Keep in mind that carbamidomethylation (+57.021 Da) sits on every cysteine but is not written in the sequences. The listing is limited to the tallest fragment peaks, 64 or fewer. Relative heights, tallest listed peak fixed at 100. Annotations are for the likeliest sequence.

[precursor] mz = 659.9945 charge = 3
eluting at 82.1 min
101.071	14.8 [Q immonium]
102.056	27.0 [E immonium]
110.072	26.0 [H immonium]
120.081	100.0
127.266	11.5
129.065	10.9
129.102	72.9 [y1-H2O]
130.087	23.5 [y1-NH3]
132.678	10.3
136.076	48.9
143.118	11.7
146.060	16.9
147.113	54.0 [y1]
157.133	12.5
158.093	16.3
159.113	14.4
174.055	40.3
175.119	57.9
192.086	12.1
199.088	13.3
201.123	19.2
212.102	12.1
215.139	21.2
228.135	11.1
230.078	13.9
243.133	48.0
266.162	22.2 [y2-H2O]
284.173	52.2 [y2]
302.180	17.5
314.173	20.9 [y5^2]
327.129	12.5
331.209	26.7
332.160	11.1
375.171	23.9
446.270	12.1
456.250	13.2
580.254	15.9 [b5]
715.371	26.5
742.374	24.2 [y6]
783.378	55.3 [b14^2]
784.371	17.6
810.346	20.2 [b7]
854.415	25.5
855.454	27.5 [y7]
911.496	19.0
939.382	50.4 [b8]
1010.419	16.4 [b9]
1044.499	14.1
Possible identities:
1. [Gln->pyro-Glu]-QLHM[Oxidation]ATEEAILDLTEHK | 0.99
Modified residues: cyclisation to pyroglutamate on the N-terminus and oxidation on M4
Calculated monoisotopic mass: 1976.9513 Da
Backbone bonds with an ion: 10 of 16
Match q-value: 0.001
Protein match: phosphoenolpyruvate carboxylase (ptpepc2, F1SXA2)
Protein positions: 928-944
Observed mass: 1976.962 Da
Order not shown by the fragments: Q1-A5, T6-E7, L13-T14

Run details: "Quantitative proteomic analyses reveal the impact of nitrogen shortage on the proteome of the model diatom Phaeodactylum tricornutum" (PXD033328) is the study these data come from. Sample species: Phaeodactylum tricornutum. Experimental condition: strain: Pt1 CCMP2561; material: cells; time: 7 days. The proteins were cleaved with trypsin. Fragmentation was carried out by HCD, with Q Exactive HF as the instrument.